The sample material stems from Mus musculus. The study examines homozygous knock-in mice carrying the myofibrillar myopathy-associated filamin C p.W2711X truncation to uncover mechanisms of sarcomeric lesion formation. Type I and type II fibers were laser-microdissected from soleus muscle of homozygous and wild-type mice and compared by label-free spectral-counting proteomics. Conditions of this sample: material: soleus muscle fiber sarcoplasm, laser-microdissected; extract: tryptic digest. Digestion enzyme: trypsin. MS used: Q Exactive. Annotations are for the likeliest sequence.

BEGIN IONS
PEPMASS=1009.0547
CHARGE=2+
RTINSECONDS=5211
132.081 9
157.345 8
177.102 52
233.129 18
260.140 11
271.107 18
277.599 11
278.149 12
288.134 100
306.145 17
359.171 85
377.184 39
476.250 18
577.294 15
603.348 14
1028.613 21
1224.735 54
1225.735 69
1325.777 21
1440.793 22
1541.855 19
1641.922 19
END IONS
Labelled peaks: y_5 = 603.348; y_9 = 1028.613; y_11 +PV = 1224.735; y_12 +T = 1325.777; y_13 +D = 1440.793; y_14 +T = 1541.855; b_2 +[Carbamidomethyl]-FT = 306.145; b_3 +A = 377.184; b_4 +V = 476.250; b_5 +T = 577.294; b_2-H2O = 288.134; b_3-H2O = 359.171; a_1 = 177.102; a_2 = 278.149; y_11 iso1 = 1225.735
Candidate peptides:
  [Carbamidomethyl]-FTAVTDTPVLLQAQLNTK | uncertain, 40%
  another sequence or form | uncertain, 60%
Measured neutral mass: 2016.095 Da